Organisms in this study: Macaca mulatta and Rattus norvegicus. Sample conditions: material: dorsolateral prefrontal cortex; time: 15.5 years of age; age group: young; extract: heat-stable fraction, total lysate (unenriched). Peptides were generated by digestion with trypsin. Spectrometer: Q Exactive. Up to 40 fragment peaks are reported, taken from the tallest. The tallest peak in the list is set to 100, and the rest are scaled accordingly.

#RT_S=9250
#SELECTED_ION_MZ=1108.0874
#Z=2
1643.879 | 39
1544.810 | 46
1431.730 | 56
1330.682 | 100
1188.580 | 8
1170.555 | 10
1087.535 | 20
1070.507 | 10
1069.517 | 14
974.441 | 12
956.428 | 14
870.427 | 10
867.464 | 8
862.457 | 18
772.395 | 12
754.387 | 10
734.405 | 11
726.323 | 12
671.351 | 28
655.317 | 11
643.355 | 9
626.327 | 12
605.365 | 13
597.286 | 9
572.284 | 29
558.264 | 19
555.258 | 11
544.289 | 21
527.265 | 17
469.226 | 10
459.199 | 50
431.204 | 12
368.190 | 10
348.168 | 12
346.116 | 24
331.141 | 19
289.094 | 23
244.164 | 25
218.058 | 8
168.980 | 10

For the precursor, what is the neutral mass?
The expression (m/z − 1.00728) × 2 evaluates to 2214.160 Da.

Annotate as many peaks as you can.
y2 +PK = 244.16, y5 +FTL = 605.37, y6 +E = 734.41, y8 +GA = 862.46, y12 = 1330.68, y13 +T = 1431.73, y14 +L = 1544.81, y15 +V = 1643.88, b3 +LGC[Carbamidomethyl] = 331.14, b4 +Q = 459.20, b5 +I = 572.28, b6 +V = 671.35, y10-NH3++ = 544.29, b5-NH3 = 555.26, b8-H2O = 867.46, a4 = 431.20, a6 = 643.36, int(GC[Carbamidomethyl]) = 218.06, int(C[Carbamidomethyl]Q) = 289.09, int(GC[Carbamidomethyl]Q) = 346.12, int(PELE) = 469.23, int(PELEGA) = 597.29

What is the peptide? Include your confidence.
{"LGC[Carbamidomethyl]QIVLTPELEGAEFTLPK": 0.99}

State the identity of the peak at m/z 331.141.
m/z 331.141 is assigned as b3, that is, the first 3 residues (LGC), charge 1+.